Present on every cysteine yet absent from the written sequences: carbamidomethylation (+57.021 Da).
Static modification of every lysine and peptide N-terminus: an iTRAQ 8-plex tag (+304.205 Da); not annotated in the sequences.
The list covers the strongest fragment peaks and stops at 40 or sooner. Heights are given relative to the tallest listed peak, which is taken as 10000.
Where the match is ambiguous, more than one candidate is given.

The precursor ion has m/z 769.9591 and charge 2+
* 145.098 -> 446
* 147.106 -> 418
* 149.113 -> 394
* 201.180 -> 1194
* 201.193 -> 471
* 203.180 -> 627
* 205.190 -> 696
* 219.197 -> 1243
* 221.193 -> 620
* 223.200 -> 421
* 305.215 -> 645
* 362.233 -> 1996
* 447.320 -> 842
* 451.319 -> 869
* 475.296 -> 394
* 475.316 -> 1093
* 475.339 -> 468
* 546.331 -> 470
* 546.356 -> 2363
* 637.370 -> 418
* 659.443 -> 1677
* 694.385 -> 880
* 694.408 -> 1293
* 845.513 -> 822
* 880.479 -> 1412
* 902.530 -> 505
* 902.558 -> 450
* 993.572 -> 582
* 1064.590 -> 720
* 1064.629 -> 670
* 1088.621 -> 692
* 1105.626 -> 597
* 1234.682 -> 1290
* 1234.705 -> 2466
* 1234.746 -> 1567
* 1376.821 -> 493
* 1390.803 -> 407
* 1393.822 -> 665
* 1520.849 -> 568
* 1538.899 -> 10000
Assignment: GIALWGGEK
How sure: very high
Could also be: none in contention
Monoisotopic mass: 1537.9078 Da
Precursor error: -2.7 ppm
Explained intensity: 35%
Cleavages seen: 7 of 8
Neutral mass: 1537.904 Da
Peak assignments: 362.233 -> b1, 447.320 -> a2, 451.319 -> y1, 475.316 -> b2, 546.356 -> b3, 637.370 -> y3, 659.443 -> b4, 694.408 -> y4, 845.513 -> b5, 880.479 -> y5, 902.530 -> b6, 993.572 -> y6, 1064.590 -> y7, 1088.621 -> b8

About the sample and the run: Species of origin: Felis catus. Enzymatic digestion was performed using trypsin. Instrument | TripleTOF 5600.